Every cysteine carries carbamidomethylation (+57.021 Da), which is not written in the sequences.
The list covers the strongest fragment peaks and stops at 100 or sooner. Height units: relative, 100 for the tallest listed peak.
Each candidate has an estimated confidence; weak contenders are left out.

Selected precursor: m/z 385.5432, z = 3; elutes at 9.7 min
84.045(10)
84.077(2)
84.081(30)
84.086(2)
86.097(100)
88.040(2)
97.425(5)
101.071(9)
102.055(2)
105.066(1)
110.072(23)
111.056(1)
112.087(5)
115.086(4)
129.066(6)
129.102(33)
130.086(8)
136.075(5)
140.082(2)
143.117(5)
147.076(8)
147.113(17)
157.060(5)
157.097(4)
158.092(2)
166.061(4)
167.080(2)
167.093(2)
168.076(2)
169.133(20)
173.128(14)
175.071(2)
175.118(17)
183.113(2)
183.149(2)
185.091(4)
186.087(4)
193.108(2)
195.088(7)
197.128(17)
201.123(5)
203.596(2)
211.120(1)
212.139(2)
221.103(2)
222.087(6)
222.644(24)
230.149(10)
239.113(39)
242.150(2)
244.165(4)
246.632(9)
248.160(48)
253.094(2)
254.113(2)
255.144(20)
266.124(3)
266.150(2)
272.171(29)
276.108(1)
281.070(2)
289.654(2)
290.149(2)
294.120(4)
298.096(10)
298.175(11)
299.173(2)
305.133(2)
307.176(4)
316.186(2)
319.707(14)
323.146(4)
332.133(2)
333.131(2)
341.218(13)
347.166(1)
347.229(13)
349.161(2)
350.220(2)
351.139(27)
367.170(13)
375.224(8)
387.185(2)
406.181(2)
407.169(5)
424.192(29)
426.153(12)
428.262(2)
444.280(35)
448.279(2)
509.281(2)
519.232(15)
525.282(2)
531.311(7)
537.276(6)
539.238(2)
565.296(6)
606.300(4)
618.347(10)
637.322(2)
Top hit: THQGLSSPVTK
Assignment confidence: 99%
Also possible: nothing close
Mods: none
Chemical formula: C49H83N15O17
Share of listed intensity explained: 67%
Bond coverage: 9 of 10
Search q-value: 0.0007
Measured neutral mass: 1153.608 Da
Order taken from the database: T1-H2
Matched peaks: 84.05 [imm(Q-NH3)] | 84.08 [imm(K-NH3)] | 86.10 [imm(L/I)] | 101.07 [imm(Q)] | 110.07 [imm(H)] | 111.06 [b_2-H2O^2+] | 129.10 [y_1-H2O] | 130.09 [y_1-NH3] | 147.08 [int. SS-CO] | 147.11 [y_1] | 157.06 [int. SS-H2O] | 157.10 [int. SP-CO] | 158.09 [int. QG-CO] | 167.08 [int. SP-H2O] | 169.13 [int. PV-CO] | 173.13 [int. LS-CO] | 175.07 [int. SS] | 183.11 [int. LS-H2O] | 185.09 [int. SP] | 186.09 [int. QG] | 197.13 [int. PV] | 201.12 [int. LS] | 203.60 [b_4-H2O^2+] | 211.12 [a_2] | 221.10 [b_2-H2O] | 222.64 [y_4^2+] | 230.15 [y_2-H2O] | 239.11 [b_2] | 248.16 [y_2] | 266.12 [int. HQ] | 298.18 [int. PVT] | 299.17 [int. QGL] | 323.15 [int. HQG] | 347.17 [b_7-H2O^2+] | 347.23 [y_3] | 349.16 [b_3-H2O] | 367.17 [b_3] | 406.18 [b_4-H2O] | 407.17 [b_4-NH3] | 424.19 [b_4] | 444.28 [y_4] | 509.28 [a_5] | 531.31 [y_5] | 537.28 [b_5] | 606.30 [b_6-H2O] | 618.35 [y_6]

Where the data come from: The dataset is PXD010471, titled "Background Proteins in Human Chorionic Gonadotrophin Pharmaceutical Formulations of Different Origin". The biological source of the sample is Homo sapiens. enzyme=trypsin. For these measurements the instrument was Q Exactive and fragmentation was done by HCD.